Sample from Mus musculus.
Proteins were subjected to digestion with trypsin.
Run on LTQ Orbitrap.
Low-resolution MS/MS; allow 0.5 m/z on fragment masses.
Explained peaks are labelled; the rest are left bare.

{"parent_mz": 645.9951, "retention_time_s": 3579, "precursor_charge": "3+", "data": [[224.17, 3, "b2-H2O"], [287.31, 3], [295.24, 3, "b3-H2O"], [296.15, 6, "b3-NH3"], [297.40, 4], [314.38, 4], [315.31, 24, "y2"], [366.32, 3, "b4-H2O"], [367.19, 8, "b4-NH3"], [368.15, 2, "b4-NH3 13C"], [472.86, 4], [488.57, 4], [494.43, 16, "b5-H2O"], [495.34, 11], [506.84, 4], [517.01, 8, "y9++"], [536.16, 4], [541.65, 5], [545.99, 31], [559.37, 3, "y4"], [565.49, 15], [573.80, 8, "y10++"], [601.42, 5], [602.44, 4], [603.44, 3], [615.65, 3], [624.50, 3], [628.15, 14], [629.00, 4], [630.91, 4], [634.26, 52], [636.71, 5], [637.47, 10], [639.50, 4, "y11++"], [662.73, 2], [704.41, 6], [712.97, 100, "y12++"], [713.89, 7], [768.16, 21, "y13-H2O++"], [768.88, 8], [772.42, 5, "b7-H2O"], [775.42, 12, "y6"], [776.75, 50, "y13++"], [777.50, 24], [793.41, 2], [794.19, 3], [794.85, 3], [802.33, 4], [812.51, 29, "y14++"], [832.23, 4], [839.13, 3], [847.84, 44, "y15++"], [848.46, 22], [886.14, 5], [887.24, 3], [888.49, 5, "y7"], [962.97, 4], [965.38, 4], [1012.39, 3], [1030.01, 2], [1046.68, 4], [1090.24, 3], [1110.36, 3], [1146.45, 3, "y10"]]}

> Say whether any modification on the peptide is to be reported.
Yes, the peptide has a heavy SILAC label on K16 and a heavy SILAC label on R17.

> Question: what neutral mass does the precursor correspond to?
Mass (neutral) 1934.963 Da, computed as (m/z − 1.00728) × 3.

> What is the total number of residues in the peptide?
Residue count: 17.

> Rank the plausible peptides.
1. QLAAQFMNGSLSEEDK[Label:13C(6)]R[Label:13C(6)] | 99%

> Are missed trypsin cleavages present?
It has none.

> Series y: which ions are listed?
y2, y4, y6, y7, y9, y10, y11, y12, y13, y14 and y15.

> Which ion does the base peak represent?
The peak at m/z 712.97 belongs to y12++, i.e. the last 12 residues (FMNGSLSEEDKR), charge 2+.

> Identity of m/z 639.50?
That's y11++ at m/z 639.50, in other words the last 11 residues (MNGSLSEEDKR), charge 2+.